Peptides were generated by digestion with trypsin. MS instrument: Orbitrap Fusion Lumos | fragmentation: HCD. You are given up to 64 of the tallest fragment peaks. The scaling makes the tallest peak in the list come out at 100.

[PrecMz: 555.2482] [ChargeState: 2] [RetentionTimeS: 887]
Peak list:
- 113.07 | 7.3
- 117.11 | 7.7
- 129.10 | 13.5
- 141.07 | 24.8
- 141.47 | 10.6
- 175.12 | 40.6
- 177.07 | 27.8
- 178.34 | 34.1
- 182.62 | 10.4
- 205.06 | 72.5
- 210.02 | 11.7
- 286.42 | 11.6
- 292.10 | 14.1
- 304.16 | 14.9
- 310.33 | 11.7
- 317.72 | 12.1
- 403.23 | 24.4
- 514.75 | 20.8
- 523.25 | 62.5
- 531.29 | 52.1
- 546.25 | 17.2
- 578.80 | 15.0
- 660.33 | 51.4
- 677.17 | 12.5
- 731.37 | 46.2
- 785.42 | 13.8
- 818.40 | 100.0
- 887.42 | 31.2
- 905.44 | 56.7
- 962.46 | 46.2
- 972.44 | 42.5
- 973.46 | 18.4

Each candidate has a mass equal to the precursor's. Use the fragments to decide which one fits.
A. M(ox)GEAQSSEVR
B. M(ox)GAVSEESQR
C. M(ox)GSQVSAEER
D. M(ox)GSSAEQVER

(D)
The b and y ion matches total 5 for A, 4 for B, 7 for C and 11 for D.

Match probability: 99%
Explained peaks: 175.12 = y1; 304.16 = y2; 403.23 = y3; 531.29 = y4; 660.33 = y5; 731.37 = y6; 818.40 = y7; 905.44 = y8; 962.46 = y9; 205.06 = b2; 292.10 = b3; 887.42 = y8-H2O; 141.07 = b2-CH4SO; 177.07 = a2; 523.25 = p-CH4SO^2+; 546.25 = p-H2O^2+